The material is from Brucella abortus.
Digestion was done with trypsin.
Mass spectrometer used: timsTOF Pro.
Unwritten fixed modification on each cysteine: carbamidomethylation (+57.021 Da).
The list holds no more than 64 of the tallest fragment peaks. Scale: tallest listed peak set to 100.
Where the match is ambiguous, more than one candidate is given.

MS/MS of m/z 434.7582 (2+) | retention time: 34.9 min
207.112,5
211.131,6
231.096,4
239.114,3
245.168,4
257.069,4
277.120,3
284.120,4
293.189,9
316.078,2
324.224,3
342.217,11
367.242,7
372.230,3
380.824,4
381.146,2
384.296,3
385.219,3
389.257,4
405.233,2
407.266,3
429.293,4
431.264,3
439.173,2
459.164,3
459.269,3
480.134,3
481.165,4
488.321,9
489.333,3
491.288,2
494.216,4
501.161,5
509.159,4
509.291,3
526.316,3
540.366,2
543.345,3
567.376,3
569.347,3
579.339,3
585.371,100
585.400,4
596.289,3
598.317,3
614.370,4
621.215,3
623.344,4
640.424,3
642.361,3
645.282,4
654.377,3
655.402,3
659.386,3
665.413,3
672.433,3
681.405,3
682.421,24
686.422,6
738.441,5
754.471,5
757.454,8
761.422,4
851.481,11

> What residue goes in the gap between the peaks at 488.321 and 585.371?
It works out to 97.050, which fits proline (P) (residue mass 97.053).

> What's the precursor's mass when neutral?
That works out to 867.502 Da: (m/z − 1.00728) × 2.

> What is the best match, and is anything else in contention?
1. WPPVLTR (prob. 95%)

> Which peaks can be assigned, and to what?
- 389.257: y3
- 488.321: y4
- 585.371: y5
- 293.189: y5(2+)
- 682.421: y6
- 372.230: y3-NH3
- 407.266: PPVL internal